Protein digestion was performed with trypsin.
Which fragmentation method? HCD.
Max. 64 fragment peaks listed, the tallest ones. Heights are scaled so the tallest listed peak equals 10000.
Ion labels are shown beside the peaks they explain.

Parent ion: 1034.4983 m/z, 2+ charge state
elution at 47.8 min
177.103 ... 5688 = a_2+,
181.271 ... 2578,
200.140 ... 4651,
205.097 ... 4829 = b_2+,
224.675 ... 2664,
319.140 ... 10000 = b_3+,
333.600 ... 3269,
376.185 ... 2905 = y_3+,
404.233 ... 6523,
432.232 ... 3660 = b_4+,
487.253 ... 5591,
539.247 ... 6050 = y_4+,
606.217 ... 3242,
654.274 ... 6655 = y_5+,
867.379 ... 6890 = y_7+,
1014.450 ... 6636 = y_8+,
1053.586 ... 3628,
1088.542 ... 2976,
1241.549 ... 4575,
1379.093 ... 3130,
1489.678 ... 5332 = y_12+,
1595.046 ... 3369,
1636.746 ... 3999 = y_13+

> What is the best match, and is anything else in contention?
{"GFNIFTFNLFNVDYNDK": "99%"}

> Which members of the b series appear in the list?
b2, b3 and b4.

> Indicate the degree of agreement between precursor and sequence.
The computed m/z is 1034.4942; the error is therefore +4.0 ppm.